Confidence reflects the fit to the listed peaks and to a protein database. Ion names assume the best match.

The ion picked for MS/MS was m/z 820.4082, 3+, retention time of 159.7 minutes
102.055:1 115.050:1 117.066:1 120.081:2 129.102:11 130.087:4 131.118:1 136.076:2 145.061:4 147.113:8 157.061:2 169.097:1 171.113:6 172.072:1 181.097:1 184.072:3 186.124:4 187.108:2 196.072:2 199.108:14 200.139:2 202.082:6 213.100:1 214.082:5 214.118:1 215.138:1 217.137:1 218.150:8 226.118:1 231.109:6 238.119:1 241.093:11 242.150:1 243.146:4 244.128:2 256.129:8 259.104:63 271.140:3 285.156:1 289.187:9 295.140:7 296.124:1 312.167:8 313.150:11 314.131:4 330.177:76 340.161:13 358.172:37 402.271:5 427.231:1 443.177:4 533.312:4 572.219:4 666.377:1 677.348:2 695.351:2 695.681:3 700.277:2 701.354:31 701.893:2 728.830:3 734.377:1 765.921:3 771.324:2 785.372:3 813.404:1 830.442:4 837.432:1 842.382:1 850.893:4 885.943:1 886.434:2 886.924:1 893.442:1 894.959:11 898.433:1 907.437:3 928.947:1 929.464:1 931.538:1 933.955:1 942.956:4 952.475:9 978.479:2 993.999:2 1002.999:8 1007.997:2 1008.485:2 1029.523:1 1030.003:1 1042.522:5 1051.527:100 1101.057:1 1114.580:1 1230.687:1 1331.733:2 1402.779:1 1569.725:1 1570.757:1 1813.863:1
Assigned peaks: y1 (147.113); y2 (218.150); y3 (289.187); y4 (402.271); y5 (533.312); y8 (931.538); y11 (1230.687); y12 (1331.733); y12++ (666.377); y13 (1402.779); y13++ (701.893); y14++ (765.921); y15++ (830.442); y16++ (894.959); y17++ (952.475); y18++ (1002.999); y19++ (1051.527); y20++ (1101.057); b2 (145.061); b3 (202.082); b4 (259.104); b5 (358.172); y1-H2O (129.102); y1-NH3 (130.087); y2-H2O (200.139); y18-H2O++ (993.999); y19-H2O++ (1042.522); b3-H2O (184.072); b4-H2O (241.093); b5-H2O (340.161); a2 (117.066); a4 (231.109); a5 (330.177); internal GG (115.050); internal GL (171.113); internal GGG (172.072); internal PT-H2O (181.097); internal PT (199.108); internal GGV (214.118); internal GGGV (271.140); internal PTDE (443.177); internal PTDEE (572.219); internal PTDEEQ (700.277); immonium E (102.055)
Shortlist: {"SGGGVPTDEEQATGLEREIMLAAK": "99%"}
Mods: none | Chemical formula: C102H171N29O39S | Share of listed intensity explained: 74% | Protein match: Cytochrome c oxidase subunit 5B, mitochondrial (COX5B, P10606) | Residues: 33-56 | Species: Homo sapiens | Neutral mass: 2458.203 Da | Order not fixed by the main ion series: S1-G2, G14-E16, R17-I19

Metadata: The origin of the sample is Homo sapiens. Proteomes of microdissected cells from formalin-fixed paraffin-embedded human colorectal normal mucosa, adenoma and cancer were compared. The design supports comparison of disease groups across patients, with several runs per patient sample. FFPE tissue microdissection, protein extraction, digestion, LC-MS/MS on Q Exactive; total protein approach quantification. Conditions of this sample: material: colorectal tissue, microdissected cells (FFPE); clinical group: adenoma. For these spectra the fragmentation method was HCD.